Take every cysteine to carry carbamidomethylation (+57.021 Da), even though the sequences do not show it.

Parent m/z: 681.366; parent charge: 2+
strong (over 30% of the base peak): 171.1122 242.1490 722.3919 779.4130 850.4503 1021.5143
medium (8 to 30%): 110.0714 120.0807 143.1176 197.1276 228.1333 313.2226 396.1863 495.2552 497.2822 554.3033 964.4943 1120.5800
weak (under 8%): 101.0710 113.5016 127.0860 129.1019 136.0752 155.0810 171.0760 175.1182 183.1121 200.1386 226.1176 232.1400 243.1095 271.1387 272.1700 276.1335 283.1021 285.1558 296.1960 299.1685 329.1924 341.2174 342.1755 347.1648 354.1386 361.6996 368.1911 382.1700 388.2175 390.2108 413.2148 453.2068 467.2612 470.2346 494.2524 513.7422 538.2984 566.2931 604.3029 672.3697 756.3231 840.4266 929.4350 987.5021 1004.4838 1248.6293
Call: IGAVGNAGPAGPAGPR (0.99)
Modifications: none | Calculated mass: 1360.7211 Da | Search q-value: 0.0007 | Protein: Collagen alpha-2(I) chain (COL1A2, P08123) | Protein positions: 267-282 | Termini: one end was not made by the enzyme
What each peak is:
779.4130	y(9)
1021.5143	y(12)
242.1490	b(3)
722.3919	y(8)
850.4503	y(10)
171.1122	b(2)
964.4943	y(11)
313.2226	a(4)
554.3033	y(6)
495.2552	b(6)-NH3
143.1176	a(2)
228.1333	internal GAV
497.2822	y(5)
1120.5800	y(13)
1004.4838	y(12)-NH3
329.1924	y(3)
361.6996	y(8)^2+
285.1558	internal GAVG
175.1182	y(1)
271.1387	internal VGN
566.2931	b(7)-NH3
155.0810	internal GP
390.2108	y(9)^2+
341.2174	b(4)
272.1700	y(2)
342.1755	internal AVGN
243.1095	internal GNA
127.0860	internal GP-CO
226.1176	internal AGP
1248.6293	y(15)

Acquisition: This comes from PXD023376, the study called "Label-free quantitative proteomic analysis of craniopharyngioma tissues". The sample originates from Homo sapiens. Frozen tumor tissue digested with trypsin; label-free nanoLC-MS/MS on Ultimate 3000 RSLC with EASY-Spray C18 50 cm column coupled to Q Exactive Plus, data-dependent top-15 HCD acquisition. Experimental condition: material: tumor tissue; clinical group: papillary craniopharyngioma. The protease used was trypsin. For these measurements the instrument was Q Exactive Plus and fragmentation was done by HCD.